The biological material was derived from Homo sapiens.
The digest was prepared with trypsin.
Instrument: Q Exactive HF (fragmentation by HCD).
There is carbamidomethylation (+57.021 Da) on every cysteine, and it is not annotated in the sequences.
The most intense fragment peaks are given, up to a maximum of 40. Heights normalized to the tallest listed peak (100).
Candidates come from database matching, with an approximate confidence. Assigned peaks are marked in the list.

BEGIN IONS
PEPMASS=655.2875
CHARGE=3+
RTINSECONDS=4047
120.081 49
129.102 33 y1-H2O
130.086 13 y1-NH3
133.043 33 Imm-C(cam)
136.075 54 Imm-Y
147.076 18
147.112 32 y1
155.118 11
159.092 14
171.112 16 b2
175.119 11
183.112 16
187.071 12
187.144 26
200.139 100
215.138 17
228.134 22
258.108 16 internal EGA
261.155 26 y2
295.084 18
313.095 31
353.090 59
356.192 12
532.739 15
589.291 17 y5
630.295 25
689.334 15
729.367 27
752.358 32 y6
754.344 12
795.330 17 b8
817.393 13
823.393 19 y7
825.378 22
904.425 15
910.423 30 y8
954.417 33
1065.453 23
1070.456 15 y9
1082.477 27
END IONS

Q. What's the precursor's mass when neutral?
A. 1962.841 Da, from (m/z − 1.00728) × 3.

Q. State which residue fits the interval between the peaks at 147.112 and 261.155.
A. Taking the difference yields 114.043, in agreement with asparagine (N), residue mass 114.043.

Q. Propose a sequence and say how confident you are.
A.
  IGEGAYGM[Oxidation]VCSAYDNVNK (99%)

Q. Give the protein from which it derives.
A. Mitogen-activated protein kinase 1 (MAPK1, P28482), residues 31 to 48.